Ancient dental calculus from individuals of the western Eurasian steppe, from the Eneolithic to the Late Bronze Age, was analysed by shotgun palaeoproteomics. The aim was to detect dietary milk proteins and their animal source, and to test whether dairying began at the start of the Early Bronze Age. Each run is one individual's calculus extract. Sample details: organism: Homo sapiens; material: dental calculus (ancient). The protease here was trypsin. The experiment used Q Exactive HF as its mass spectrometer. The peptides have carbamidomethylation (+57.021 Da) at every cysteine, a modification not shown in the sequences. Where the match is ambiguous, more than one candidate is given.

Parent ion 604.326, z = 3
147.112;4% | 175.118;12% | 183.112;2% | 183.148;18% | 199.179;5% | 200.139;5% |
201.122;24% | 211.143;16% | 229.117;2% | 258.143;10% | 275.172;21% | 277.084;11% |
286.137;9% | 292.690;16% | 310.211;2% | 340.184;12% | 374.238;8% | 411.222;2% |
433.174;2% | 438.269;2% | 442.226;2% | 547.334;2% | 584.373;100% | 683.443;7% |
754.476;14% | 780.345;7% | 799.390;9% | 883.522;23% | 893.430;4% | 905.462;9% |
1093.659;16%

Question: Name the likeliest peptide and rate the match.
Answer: GDLGVEM(ox)PLEAVPLVQK - 0.99

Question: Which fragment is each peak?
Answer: 147.112 [y1]; 183.148 [internal-PL-CO]; 201.122 [internal-DL-CO]; 211.143 [internal-PL]; 229.117 [internal-DL]; 258.143 [a3]; 275.172 [y2]; 277.084 [internal-EM(ox)]; 286.137 [b3]; 292.690 [y5^2+]; 310.211 [internal-VPL]; 340.184 [internal-PLE]; 374.238 [y3]; 411.222 [internal-PLEA]; 433.174 [internal-GVEM(ox)]; 438.269 [internal-PLVQ]; 442.226 [b5]; 547.334 [y10^2+]; 584.373 [y5]; 683.443 [y6]; 754.476 [y7]; 883.522 [y8]; 1093.659 [y10]

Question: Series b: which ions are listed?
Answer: b3 and b5.

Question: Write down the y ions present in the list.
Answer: y1, y2, y3, y5, y6, y7, y8 and y10.

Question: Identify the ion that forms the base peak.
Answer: m/z 584.373 is identified as y5, representing the last 5 residues (PLVQK), charge 1+.

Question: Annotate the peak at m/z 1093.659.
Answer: You are looking at y10 at m/z 1093.659, which corresponds to the last 10 residues (PLEAVPLVQK), charge 1+.